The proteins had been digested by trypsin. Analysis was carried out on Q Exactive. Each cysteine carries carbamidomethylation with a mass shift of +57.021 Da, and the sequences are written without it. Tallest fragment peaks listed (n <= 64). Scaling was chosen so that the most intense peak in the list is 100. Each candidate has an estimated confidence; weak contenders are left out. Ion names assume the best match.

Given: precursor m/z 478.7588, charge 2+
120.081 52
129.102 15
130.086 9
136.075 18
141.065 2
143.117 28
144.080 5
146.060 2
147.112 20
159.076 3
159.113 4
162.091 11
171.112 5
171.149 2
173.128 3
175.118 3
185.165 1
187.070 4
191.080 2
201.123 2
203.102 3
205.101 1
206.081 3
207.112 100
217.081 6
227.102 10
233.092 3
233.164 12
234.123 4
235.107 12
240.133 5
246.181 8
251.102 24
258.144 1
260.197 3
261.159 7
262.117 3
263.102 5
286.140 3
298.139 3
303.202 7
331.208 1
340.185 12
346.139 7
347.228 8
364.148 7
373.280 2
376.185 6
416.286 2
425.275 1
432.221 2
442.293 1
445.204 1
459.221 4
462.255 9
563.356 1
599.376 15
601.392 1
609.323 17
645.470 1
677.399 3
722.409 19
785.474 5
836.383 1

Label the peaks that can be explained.
immonium F at 120.081 | y1-H2O at 129.102 | y1-NH3 at 130.086 | y1 at 147.112 | int. TV-CO at 173.128 | int. TV at 201.123 | a2 at 207.112 | int. DT at 217.081 | int. FL-CO at 233.164 | b2 at 235.107 | y2 at 246.181 | int. FL at 261.159 | int. FD at 263.102 | int. FDT-H2O at 346.139 | y3 at 347.228 | int. FDT at 364.148 | int. LFD at 376.185 | y4 at 462.255 | y5 at 609.323 | y6 at 722.409

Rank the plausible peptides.
SFLFDTVK (0.99)
Likely also present: GISVPELLK, 2+, precursor 478.29. Ions: b2 at 171.112 | b3 at 258.144 | y2 at 260.197 | y3 at 373.280 | y5 at 599.376 | y7 at 785.474